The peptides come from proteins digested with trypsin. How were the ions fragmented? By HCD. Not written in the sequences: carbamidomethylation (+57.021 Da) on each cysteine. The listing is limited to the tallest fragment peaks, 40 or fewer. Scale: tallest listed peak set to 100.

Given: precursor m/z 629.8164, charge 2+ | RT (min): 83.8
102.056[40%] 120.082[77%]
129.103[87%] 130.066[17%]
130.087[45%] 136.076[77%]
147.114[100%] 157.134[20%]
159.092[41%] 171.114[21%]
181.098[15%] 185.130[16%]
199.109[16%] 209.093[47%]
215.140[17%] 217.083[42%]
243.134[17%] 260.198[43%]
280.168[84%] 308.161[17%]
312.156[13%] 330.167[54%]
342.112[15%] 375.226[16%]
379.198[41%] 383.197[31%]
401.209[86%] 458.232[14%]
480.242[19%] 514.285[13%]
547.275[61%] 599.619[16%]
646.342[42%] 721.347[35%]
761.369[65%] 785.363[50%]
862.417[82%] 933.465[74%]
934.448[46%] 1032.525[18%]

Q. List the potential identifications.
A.
* EPVATDVGDDLK	very high

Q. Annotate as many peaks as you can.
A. a1 = 102.06 | y1-H2O = 129.10 | y1-NH3 = 130.09 | y1 = 147.11 | int VA = 171.11 | a2 = 199.11 | b2-H2O = 209.09 | int TD = 217.08 | y2 = 260.20 | b3-H2O = 308.16 | y3 = 375.23 | b4-H2O = 379.20 | y9-H2O++ = 458.23 | b5-H2O = 480.24 | y5 = 547.28 | y6 = 646.34 | y7 = 761.37 | y8 = 862.42 | y9 = 933.47 | y10 = 1032.53

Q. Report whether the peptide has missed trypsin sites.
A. It has none.

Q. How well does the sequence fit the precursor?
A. The theoretical m/z is 629.8117, which gives an error of +7.5 ppm.

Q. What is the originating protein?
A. Spermatogenesis-associated protein 2 (SPATA2, Q9UM82), residues 277 to 288.